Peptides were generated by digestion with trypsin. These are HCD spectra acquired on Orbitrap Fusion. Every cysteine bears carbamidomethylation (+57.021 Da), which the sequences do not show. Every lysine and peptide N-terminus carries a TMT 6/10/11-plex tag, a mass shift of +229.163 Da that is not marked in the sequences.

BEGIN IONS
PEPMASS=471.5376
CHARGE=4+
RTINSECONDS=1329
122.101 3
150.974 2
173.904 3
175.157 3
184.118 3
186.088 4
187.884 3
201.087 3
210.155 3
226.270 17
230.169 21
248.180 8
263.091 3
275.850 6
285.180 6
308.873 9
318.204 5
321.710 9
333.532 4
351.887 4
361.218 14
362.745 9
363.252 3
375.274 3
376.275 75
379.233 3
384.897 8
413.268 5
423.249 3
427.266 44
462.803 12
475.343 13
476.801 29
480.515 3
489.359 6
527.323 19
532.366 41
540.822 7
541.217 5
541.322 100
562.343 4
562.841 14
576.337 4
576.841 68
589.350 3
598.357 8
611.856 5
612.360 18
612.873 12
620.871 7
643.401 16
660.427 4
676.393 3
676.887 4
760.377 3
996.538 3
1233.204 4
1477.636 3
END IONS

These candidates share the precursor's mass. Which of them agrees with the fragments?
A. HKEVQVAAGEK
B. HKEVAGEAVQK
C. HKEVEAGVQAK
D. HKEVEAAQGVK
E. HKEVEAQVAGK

D

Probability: 0.99
Labelled peaks: 184.118 b1 2+, 186.088 internal QG, 201.087 internal EA, 230.169 intact tag, 285.180 b3 3+, 318.204 b4 3+, 361.218 b5 3+, 362.745 b2 2+, 376.275 y1, 384.897 b6 3+, 427.266 b3 2+, 475.343 y2, 476.801 b4 2+, 532.366 y3, 541.322 b5 2+, 576.841 b6 2+, 612.360 b7 2+, 643.401 y4-NH3, 660.427 y4, 676.393 b8 2+